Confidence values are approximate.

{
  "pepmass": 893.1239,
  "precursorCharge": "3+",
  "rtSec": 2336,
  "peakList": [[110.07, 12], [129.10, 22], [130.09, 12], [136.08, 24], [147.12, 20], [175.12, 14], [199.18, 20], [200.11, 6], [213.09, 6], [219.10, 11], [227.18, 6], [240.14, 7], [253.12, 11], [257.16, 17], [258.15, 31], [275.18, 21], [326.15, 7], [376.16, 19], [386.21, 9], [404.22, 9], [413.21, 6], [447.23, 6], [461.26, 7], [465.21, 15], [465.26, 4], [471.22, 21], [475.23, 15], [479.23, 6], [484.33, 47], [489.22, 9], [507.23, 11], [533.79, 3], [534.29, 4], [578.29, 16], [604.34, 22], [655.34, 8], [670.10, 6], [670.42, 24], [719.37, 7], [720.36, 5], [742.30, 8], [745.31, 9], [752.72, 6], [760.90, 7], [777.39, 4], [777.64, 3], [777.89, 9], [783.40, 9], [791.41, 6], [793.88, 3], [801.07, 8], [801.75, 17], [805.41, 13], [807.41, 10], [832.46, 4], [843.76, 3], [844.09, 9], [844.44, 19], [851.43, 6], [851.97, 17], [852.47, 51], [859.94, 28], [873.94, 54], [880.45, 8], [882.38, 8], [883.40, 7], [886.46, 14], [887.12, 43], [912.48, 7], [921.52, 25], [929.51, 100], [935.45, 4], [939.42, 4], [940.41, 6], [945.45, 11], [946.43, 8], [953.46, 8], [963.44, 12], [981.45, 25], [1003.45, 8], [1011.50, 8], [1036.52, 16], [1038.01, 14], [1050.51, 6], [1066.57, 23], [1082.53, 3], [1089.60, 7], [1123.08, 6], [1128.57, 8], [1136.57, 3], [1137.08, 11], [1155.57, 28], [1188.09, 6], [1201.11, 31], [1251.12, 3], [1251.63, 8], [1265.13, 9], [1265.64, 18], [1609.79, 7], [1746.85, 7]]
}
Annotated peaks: y1 = 147.12; y2 = 275.18; y3 = 404.22; y5 = 604.34; y6 = 719.37; y7 = 832.46; y8 = 929.51; y8++ = 465.26; y9 = 1066.57; y9++ = 533.79; y14++ = 777.89; y1-H2O = 129.10; y1-NH3 = 130.09; y2-H2O = 257.16; y2-NH3 = 258.15; y3-H2O = 386.21; y8-NH3 = 912.48; p-H2O+++ = 887.12; PLDS internal = 413.21; PLDSLE internal = 655.34; Imm-H = 110.07; y9++ isotope = 534.29
Possible sequences:
- RLGQGSGQGPKGSGAC(+57.02)LHPLDSLEQK (highly likely)
PTMs: carbamidomethylation on C16 | Theoretical neutral mass: 2676.3402 Da | Mass error: +3.6 ppm | Species: Homo sapiens | Observed mass: 2676.350 Da

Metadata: The sample material stems from Homo sapiens. Note that fragmentation was by HCD.